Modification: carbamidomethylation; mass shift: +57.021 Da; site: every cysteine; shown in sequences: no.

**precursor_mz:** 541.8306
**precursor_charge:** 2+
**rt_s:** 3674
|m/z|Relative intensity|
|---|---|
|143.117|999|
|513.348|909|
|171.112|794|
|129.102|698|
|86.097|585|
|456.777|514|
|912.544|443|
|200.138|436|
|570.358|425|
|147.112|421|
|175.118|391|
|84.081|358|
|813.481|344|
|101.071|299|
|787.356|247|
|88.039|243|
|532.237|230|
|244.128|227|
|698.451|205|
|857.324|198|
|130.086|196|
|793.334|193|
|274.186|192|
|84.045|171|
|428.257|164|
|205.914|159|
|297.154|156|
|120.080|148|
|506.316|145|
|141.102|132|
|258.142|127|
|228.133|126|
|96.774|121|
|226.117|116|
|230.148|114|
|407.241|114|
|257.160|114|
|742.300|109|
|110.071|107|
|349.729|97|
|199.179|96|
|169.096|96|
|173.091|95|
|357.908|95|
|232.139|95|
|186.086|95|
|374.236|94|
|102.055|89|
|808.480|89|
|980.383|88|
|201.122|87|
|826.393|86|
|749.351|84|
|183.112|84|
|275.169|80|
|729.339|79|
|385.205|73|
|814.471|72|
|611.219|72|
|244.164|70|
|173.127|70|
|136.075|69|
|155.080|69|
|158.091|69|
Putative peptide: AVVDKPVVQK (0.99)
PTMs: none | Theoretical neutral mass: 1081.6495 Da | Intensity explained: 51% | Bond coverage: 8 of 9 | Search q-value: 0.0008 | Observed mass: 1081.647 Da | Termini: one end was not made by the enzyme | Order taken from the database: P6-V7
Matched peaks:
Imm-Q-NH3 84.045
Imm-K-NH3 84.081
Imm-D 88.039
Imm-Q 101.071
y1-H2O 129.102
y1-NH3 130.086
a2 143.117
y1 147.112
b2 171.112
y2-H2O 257.160
y2-NH3 258.142
y2 275.169
y6++ 349.729
y3 374.236
b4 385.205
y7++ 407.241
y8++ 456.777
y9++ 506.316
y5 570.358
y6 698.451
b8 808.480
y7 813.481
y8 912.544

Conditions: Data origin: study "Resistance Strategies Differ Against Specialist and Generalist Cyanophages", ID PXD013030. Sample conditions: organism: Synechococcus; treatment: cyanophage infection. The protease used was trypsin. Fragment spectra were generated by HCD and measured on Q Exactive.